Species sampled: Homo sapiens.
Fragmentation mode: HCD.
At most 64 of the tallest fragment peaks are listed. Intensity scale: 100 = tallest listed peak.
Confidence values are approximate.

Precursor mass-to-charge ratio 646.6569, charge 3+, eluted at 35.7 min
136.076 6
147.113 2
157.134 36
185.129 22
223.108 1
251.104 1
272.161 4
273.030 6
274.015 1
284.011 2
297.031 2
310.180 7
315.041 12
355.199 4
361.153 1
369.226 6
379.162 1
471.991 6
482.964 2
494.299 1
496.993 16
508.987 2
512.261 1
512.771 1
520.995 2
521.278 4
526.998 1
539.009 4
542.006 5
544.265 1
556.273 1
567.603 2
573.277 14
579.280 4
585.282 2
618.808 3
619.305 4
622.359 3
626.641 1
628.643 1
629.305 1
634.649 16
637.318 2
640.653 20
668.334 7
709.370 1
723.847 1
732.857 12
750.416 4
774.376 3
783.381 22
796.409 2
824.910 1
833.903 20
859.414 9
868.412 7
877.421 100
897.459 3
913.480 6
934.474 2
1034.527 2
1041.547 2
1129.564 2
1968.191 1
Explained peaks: 147.113: y1; 157.134: a2; 185.129: b2; 272.161: b3; 355.199: b4-H2O; 556.273: y16³⁺; 585.282: y17³⁺; 618.808: y12²⁺; 619.305: y12²⁺+i; 640.653: precursor-H2O³⁺; 668.334: y13²⁺; 709.370: y7; 723.847: y14-H2O²⁺; 732.857: y14²⁺; 774.376: y15-H2O²⁺; 783.381: y15²⁺; 796.409: y8; 824.910: y16-H2O²⁺; 833.903: y16²⁺; 868.412: y17-H2O²⁺; 877.421: y17²⁺; 897.459: y9; 1034.527: y10
Putative peptide: ALSTTEVAMHTSTSSSVTK (0.99)
PTMs: none
Chemical formula: C79H136N22O32S
Calculated mass: 1936.9412 Da
Precursor neutral mass: 1936.949 Da
Residues whose order the peaks leave open: A1-L2, A8-M9, T13-T18